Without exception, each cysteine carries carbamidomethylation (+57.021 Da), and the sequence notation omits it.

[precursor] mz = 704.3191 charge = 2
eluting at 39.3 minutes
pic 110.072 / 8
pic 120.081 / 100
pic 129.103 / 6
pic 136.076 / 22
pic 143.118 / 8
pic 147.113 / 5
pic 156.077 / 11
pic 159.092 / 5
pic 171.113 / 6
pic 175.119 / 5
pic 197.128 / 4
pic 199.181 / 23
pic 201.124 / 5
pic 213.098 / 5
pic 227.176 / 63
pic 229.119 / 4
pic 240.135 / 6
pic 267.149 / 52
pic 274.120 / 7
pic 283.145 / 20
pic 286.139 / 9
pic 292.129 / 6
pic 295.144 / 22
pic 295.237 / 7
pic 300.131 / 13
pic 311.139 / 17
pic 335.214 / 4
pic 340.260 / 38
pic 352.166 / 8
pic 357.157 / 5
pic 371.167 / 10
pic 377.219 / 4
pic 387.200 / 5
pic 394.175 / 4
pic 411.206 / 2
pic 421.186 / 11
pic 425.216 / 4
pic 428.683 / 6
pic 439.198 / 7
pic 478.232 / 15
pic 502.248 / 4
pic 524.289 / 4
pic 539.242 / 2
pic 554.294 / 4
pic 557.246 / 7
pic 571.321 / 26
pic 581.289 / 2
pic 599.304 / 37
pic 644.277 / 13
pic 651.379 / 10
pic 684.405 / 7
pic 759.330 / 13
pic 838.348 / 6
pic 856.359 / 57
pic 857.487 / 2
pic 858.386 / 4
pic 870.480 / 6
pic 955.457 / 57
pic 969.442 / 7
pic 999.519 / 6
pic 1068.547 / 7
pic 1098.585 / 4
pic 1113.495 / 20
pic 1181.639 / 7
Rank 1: FFGSLPDSWASGH
Posterior probability: 99%
Modifications: none | Molecular formula: C66H86N16O19 | Share of listed intensity explained: 45% | Bond coverage: 10 of 12 | From protein: Protein HTATIP2 (HTATIP2, Q9BUP3) | Residues: 187-199 | Taxon: Homo sapiens | Precursor neutral mass: 1406.624 Da
Peaks accounted for: y1 at 156.077 | y2 at 213.098 | y3 at 300.131 | y4 at 371.167 | y5 at 557.246 | y6 at 644.277 | y8 at 856.359 | y8^2 at 428.683 | y9 at 969.442 | y11 at 1113.495 | b2 at 295.144 | b3 at 352.166 | b4 at 439.198 | y5-18 at 539.242 | y8-18 at 838.348 | b4-18 at 421.186 | a2 at 267.149 | a4 at 411.206 | internal-SL at 201.124 | internal-SW at 274.120 | internal-FGS at 292.129 | imm. H at 110.072 | imm. F at 120.081 | imm. W at 159.092

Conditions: The sample was taken from Homo sapiens. The sample: run type: fraction series; strain: MHCC97H; material: cells; health: hepatocellular carcinoma; method: Q Exactive, data-dependent LC-MS/MS; fraction: fraction 15. Fragmented using HCD.